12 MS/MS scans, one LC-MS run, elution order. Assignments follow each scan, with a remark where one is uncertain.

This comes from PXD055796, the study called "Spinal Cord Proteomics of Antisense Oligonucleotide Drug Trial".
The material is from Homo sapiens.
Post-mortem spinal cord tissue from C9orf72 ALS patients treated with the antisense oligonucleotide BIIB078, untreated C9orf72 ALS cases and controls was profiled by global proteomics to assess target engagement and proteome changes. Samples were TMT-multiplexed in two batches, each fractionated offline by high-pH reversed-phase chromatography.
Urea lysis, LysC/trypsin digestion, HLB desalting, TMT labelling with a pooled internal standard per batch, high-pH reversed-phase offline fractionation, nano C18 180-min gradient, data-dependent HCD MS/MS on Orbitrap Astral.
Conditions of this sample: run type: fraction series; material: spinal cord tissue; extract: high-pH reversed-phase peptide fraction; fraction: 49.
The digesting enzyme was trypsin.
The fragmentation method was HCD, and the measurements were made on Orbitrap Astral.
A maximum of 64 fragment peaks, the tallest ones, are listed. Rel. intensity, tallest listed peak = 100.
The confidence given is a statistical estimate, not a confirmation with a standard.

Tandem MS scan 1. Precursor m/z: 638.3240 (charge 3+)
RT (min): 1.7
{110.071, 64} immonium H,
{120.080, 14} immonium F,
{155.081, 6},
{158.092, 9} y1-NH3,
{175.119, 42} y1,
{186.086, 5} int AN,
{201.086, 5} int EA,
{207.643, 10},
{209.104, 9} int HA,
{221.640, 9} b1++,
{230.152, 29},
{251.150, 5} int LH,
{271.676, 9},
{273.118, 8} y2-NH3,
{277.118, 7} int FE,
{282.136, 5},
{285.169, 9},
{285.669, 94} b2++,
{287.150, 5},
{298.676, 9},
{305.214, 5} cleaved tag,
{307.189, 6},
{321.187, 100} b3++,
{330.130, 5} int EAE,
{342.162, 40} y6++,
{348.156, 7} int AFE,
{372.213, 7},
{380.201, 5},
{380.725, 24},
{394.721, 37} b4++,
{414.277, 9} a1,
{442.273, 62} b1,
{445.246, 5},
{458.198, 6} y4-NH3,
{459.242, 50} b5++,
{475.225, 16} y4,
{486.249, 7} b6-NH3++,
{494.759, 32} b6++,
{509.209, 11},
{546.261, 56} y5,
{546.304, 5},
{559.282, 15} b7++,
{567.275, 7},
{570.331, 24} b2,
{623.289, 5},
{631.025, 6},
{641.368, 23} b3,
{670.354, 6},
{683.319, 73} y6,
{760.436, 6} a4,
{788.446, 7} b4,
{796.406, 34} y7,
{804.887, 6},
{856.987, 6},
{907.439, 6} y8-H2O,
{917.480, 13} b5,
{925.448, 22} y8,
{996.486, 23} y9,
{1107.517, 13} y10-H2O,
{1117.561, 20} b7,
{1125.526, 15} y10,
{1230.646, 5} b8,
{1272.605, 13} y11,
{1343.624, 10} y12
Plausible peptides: {"(tmtpro)-HQAFEAELHANADR": "almost certain, 99%"}
Explained intensity: 85%
Backbone bonds with an ion: 11 of 13
Protein: Spectrin alpha chain, non-erythrocytic 1 (SPTAN1, Q13813)
Observed mass: 1911.950 Da

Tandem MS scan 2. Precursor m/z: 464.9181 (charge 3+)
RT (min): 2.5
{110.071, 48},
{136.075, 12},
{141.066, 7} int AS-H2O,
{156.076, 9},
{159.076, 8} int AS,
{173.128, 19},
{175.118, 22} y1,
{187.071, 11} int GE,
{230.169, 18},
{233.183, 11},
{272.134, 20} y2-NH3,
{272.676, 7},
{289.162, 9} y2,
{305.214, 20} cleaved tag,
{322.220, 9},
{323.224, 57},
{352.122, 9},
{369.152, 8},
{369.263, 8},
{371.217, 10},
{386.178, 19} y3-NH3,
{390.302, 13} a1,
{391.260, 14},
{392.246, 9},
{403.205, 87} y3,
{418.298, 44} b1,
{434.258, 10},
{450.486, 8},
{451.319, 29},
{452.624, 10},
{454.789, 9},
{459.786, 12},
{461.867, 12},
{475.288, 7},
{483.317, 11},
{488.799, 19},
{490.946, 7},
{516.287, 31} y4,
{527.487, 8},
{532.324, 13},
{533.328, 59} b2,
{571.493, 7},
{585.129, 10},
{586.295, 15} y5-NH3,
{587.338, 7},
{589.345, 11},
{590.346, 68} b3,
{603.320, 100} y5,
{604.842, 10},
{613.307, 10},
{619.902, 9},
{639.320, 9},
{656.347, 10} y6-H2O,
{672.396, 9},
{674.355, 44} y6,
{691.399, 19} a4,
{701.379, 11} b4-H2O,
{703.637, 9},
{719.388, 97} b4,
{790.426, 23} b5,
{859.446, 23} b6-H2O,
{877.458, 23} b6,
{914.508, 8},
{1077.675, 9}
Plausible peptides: {"(tmtpro)-LDGEASINNR": "almost certain, 99%"}
Explained intensity: 61%
Backbone bonds with an ion: 9 of 9
Protein: Activator of 90 kDa heat shock protein ATPase homolog 1 (AHSA1, O95433)
Observed mass: 1391.732 Da

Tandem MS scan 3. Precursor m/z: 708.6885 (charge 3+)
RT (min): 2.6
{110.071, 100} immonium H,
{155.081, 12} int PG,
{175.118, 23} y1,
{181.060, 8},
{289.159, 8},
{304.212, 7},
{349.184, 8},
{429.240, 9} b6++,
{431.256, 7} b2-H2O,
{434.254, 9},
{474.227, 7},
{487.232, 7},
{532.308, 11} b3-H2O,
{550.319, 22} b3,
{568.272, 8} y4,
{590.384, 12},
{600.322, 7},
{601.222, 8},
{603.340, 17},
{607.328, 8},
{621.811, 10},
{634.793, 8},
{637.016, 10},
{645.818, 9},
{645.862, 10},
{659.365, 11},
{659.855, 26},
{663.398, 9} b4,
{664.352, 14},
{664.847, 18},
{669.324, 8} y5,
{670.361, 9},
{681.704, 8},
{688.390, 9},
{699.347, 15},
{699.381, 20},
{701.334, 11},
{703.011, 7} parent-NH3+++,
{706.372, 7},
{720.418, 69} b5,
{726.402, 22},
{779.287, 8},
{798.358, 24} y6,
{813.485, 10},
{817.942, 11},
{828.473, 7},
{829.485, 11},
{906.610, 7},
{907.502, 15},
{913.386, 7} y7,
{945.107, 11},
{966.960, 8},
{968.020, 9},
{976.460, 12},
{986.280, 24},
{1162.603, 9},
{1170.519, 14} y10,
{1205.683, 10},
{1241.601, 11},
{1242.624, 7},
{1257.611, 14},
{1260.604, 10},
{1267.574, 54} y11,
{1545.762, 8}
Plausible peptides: {"(tmtpro)-SGTLGHPGSLDETTYER": "almost certain, 99%"}
Explained intensity: 42%
Backbone bonds with an ion: 10 of 16
Protein: Frataxin, mitochondrial (FXN, Q16595)
Observed mass: 2123.044 Da

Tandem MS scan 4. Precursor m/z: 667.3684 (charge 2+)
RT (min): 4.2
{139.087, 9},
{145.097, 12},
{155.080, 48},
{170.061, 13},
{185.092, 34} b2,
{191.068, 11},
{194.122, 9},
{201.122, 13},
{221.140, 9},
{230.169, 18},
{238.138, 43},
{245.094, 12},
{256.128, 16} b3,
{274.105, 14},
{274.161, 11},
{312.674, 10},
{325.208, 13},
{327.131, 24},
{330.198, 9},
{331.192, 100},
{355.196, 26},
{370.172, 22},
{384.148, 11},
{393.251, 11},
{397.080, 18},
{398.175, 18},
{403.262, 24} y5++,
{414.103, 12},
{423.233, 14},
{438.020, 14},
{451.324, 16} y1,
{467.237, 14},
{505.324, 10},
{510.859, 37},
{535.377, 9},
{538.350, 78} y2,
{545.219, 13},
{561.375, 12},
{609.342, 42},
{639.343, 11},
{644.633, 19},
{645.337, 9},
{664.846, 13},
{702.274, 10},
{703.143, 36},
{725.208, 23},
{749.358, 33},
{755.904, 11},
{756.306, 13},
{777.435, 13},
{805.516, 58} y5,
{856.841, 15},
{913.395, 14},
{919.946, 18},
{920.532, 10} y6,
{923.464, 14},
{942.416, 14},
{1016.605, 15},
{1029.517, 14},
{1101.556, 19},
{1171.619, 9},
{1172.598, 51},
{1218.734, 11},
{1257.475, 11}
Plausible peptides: {"(ac)-AAATGDPGLSK(tmtpro)": "almost certain, 99%"}
Explained intensity: 18%
Backbone bonds with an ion: 6 of 10
Protein: Ubiquitin-like modifier-activating enzyme ATG7 (ATG7, O95352)
Observed mass: 1332.722 Da

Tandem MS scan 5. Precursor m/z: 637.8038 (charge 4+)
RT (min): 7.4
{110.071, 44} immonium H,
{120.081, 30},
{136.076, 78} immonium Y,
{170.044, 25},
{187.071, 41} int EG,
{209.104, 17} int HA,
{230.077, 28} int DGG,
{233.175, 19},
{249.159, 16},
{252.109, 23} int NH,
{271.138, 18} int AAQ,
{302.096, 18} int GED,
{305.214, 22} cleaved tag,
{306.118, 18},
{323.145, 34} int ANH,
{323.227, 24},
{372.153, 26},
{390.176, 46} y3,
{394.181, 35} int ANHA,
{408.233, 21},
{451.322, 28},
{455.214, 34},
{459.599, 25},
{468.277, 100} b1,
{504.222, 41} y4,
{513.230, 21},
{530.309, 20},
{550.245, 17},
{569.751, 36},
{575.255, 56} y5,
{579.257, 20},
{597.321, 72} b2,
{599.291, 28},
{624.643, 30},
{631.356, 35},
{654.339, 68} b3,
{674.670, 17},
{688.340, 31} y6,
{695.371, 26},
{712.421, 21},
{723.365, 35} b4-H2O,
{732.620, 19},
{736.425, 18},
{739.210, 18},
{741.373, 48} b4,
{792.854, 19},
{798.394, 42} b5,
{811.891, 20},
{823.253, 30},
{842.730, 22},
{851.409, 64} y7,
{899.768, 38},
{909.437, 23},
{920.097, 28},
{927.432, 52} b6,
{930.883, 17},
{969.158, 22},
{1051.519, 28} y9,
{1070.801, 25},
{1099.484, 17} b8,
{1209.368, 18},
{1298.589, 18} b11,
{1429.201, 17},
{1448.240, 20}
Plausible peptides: {"(tmtpro)-YEGSGEDGGAAAQSLYIANHAY": "almost certain, 99%"}
Explained intensity: 55%
Backbone bonds with an ion: 14 of 21
Protein: Fructose-bisphosphate aldolase C (ALDOC, P09972)
Observed mass: 2547.186 Da

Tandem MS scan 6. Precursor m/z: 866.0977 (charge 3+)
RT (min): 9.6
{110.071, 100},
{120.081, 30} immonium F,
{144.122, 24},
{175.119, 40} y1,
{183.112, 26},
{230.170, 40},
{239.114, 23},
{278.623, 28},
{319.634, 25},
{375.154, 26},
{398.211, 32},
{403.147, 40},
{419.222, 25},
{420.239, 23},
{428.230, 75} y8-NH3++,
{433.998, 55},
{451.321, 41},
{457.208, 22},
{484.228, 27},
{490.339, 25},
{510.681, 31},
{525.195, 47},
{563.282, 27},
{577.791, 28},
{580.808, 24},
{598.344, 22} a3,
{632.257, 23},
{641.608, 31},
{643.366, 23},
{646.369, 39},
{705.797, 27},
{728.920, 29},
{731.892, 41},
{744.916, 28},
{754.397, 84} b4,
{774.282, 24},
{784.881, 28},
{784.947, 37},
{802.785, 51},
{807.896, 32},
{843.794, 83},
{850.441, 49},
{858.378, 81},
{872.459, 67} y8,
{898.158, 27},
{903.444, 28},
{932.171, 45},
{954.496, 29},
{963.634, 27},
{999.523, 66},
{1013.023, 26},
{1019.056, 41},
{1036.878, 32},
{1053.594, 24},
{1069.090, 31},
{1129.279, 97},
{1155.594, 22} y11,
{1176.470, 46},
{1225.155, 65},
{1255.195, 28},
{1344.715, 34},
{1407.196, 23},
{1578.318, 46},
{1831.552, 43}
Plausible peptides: {"(tmtpro)-SAYQTIDSAEAPADPFAVPEGR": "about even, 60%"}
Observed mass: 2595.271 Da

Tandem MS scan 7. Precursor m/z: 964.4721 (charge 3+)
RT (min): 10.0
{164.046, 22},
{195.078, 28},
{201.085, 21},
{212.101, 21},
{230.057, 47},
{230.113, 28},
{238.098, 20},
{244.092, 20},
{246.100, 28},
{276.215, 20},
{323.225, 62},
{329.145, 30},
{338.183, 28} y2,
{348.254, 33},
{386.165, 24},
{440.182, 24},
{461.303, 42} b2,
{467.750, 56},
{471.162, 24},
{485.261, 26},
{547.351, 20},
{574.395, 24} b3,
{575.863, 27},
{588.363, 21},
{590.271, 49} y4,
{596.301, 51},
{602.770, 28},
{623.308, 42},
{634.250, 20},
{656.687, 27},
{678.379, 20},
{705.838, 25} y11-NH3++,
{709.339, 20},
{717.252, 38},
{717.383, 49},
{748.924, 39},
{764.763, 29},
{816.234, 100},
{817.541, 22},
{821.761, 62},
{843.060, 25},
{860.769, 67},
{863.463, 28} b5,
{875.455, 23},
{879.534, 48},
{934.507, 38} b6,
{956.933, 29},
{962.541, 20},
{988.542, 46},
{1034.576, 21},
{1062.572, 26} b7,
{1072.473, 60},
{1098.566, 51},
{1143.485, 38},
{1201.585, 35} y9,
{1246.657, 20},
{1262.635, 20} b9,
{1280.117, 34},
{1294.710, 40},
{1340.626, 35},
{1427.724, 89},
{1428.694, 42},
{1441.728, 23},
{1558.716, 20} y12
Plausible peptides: {"(tmtpro)-GVLC(cam)EAQEAAMPEIQEQIHDYR": "highly likely, 90%"}
Explained intensity: 15%
Backbone bonds with an ion: 10 of 21
Protein: Rho guanine nucleotide exchange factor 11 (ARHGEF11, O15085)
Observed mass: 2890.394 Da

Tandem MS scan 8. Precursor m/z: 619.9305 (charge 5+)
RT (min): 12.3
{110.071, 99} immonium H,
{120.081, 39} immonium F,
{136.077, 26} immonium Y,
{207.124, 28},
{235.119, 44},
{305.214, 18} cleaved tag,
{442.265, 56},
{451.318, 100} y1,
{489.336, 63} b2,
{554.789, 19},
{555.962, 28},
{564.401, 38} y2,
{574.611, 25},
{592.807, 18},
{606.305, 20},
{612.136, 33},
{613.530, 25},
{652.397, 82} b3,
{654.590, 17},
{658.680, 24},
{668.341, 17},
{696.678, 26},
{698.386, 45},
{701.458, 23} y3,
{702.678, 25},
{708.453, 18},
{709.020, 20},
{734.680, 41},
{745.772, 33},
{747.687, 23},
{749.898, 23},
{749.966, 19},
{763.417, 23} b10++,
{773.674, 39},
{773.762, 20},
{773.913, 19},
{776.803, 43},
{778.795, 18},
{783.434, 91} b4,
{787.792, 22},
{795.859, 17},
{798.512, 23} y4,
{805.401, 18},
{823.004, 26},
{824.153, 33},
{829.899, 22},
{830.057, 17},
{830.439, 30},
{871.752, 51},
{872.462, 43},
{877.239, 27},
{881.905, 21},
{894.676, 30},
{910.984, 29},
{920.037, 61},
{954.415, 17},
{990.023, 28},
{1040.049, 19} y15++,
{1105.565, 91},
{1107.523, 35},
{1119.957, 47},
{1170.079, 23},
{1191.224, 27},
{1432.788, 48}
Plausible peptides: {"(tmtpro)-LAYMPHTFFIGDHANMFPHLK(tmtpro)": "highly likely, 90%"}
Explained intensity: 30%
Backbone bonds with an ion: 9 of 20
Protein: UDP-N-acetylglucosamine--peptide N-acetylglucosaminyltransferase 110 kDa subunit (OGT, O15294)
Observed mass: 3094.616 Da

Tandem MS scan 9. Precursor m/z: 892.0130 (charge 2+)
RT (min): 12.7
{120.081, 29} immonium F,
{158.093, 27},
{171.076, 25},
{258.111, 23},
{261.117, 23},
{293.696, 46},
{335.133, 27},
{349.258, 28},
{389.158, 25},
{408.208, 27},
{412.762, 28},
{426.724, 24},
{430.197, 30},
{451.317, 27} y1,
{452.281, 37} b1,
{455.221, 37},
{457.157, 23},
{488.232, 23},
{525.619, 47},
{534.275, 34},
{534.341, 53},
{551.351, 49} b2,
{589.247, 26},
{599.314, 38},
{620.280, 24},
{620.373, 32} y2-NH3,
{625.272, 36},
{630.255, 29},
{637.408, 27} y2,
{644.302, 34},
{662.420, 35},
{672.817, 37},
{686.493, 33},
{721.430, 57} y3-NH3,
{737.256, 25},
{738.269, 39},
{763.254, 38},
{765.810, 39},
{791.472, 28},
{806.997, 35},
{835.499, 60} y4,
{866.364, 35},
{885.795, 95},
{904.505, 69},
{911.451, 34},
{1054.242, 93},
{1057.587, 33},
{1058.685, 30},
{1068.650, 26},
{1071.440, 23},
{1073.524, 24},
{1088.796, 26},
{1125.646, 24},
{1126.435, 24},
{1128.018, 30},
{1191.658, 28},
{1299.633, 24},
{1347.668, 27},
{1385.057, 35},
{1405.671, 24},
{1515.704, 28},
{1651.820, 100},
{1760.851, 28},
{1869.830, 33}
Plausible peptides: {"(tmtpro)-FVNPWPTWK(tmtpro)": "highly likely, 90%"}
Explained intensity: 14%
Backbone bonds with an ion: 5 of 8
Protein: N-acyl-phosphatidylethanolamine-hydrolyzing phospholipase D (NAPEPLD, Q6IQ20)
Observed mass: 1782.011 Da

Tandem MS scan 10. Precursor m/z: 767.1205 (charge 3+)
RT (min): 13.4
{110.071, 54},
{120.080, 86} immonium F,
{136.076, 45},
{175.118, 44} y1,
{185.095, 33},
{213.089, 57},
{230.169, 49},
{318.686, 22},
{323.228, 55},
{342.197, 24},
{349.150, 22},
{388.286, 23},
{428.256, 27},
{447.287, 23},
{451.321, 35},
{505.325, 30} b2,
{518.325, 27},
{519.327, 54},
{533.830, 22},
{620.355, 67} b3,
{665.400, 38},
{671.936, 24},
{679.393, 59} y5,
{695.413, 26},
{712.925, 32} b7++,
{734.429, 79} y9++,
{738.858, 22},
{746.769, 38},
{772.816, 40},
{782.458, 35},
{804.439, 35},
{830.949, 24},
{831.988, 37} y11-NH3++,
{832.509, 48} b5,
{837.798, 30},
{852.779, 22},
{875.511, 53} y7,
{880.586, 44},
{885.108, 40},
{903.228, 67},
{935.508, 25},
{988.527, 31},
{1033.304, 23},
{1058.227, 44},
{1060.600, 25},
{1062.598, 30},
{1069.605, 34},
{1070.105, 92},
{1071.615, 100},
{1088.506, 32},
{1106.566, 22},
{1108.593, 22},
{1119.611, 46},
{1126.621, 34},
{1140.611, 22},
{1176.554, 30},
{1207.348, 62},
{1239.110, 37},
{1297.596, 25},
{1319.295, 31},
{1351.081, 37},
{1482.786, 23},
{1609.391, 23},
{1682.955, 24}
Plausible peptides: {"(tmtpro)-SLDIVC(cam)K(tmtpro)PVPFFLR": "highly likely, 90%"}
Explained intensity: 22%
Backbone bonds with an ion: 6 of 13
Protein: Large ribosomal subunit protein uL15m (MRPL15, Q9P015)
Observed mass: 2298.340 Da

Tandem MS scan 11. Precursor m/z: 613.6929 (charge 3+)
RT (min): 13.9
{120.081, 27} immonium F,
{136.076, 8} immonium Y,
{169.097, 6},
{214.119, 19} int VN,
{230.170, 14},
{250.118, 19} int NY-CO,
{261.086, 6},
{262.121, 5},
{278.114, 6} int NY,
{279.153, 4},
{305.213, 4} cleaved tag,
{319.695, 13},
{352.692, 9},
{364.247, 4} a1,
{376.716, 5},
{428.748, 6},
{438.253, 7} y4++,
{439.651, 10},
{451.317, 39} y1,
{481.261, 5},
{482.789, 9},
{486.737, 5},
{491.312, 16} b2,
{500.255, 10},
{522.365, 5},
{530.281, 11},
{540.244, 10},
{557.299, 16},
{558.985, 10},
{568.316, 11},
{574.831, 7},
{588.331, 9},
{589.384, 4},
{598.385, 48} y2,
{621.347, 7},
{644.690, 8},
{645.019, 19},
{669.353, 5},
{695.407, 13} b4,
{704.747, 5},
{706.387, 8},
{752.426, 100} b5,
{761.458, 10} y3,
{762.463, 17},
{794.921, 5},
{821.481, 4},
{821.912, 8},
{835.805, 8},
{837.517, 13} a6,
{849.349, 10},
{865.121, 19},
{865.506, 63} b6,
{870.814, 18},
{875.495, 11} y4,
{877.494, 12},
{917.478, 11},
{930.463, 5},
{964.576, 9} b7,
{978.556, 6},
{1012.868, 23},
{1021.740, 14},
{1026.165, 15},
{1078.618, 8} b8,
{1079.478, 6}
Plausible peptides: {"(tmtpro)-SVFGGLVNYFK(tmtpro)": "almost certain, 99%"}
Explained intensity: 50%
Backbone bonds with an ion: 8 of 10
Protein: Synaptosomal-associated protein 29 (SNAP29, O95721)
Observed mass: 1838.057 Da

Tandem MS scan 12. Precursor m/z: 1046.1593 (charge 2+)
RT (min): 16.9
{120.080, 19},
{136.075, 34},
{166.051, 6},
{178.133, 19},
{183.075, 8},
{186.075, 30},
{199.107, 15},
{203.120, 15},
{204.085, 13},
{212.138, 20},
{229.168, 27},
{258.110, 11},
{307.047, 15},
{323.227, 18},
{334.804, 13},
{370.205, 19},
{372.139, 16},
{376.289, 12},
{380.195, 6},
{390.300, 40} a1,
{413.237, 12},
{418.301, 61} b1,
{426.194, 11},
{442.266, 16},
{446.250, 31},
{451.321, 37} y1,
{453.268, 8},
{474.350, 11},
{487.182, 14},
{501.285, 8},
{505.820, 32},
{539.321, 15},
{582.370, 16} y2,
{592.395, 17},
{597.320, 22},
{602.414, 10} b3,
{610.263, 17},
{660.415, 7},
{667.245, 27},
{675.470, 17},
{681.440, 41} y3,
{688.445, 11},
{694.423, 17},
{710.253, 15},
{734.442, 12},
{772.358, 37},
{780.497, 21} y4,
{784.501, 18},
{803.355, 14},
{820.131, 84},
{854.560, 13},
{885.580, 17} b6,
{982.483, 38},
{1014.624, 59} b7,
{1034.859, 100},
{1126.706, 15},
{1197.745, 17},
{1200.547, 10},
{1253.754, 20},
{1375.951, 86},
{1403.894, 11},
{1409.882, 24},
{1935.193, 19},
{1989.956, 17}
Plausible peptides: {"(tmtpro)-ILASPVELALVVMK(tmtpro)": "almost certain, 99%"}
Explained intensity: 21%
Backbone bonds with an ion: 8 of 13
Protein: UDP-glucose:glycoprotein glucosyltransferase 1 (UGGT1, Q9NYU2)
Observed mass: 2090.304 Da